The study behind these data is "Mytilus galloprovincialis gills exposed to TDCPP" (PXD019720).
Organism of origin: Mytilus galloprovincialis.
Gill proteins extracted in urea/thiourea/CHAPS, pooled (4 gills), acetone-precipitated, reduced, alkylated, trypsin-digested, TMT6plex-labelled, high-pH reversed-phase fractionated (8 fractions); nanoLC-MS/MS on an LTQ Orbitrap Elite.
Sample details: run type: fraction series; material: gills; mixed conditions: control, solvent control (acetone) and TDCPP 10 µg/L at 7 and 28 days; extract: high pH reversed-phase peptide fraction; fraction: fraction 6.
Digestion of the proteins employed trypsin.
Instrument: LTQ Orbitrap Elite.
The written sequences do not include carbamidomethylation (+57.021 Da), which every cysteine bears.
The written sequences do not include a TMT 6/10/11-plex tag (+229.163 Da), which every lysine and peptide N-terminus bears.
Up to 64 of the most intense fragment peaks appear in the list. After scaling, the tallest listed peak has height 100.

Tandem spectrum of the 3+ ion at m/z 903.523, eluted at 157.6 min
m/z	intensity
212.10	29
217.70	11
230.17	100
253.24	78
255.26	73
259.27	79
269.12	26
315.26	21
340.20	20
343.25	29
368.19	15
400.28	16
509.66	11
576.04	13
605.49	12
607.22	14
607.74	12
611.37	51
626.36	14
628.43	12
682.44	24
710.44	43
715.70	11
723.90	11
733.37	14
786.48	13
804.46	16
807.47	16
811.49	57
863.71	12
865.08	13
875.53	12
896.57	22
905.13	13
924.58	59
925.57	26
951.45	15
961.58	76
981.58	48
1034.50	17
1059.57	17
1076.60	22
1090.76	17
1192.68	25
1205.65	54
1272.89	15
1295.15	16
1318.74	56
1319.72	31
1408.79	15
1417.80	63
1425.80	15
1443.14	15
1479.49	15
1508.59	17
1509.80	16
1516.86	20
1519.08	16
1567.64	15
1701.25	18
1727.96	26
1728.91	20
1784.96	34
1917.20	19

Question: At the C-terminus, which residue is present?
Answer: R = arginine.

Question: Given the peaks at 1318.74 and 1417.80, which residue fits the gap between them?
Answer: The spacing of 99.06 matches valine (V), whose residue mass is 99.07.

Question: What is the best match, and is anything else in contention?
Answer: {"IGPNVTIGPNVVIEDGVCIKR": "99%"}

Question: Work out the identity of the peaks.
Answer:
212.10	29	int PN
217.70	11	none
230.17	100	tag ion
253.24	78	none
255.26	73	none
259.27	79	none
269.12	26	int GPN
315.26	21	a1
340.20	20	none
343.25	29	b1
368.19	15	int GPNV
400.28	16	b2
509.66	11	none
576.04	13	none
605.49	12	none
607.22	14	none
607.74	12	none
611.37	51	b4
626.36	14	none
628.43	12	y3-NH3
682.44	24	a5
710.44	43	b5
715.70	11	none
723.90	11	none
733.37	14	none
786.48	13	none
804.46	16	none
807.47	16	none
811.49	57	b6
863.71	12	none
865.08	13	none
875.53	12	none
896.57	22	a7
905.13	13	none
924.58	59	b7
925.57	26	none
951.45	15	none
961.58	76	y6
981.58	48	b8
1034.50	17	none
1059.57	17	y7-NH3
1076.60	22	y7
1090.76	17	none
1192.68	25	b10
1205.65	54	y8
1272.89	15	none
1295.15	16	none
1318.74	56	y9
1319.72	31	none
1408.79	15	none
1417.80	63	y10
1425.80	15	none
1443.14	15	none
1479.49	15	none
1508.59	17	none
1509.80	16	none
1516.86	20	y11
1519.08	16	none
1567.64	15	none
1701.25	18	none
1727.96	26	y13
1728.91	20	none
1784.96	34	y14
1917.20	19	none

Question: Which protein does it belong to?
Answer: mannose-1-phosphate guanylyltransferase (MGAL_10B004499, A0A8B6H1F3), residues 321 to 341.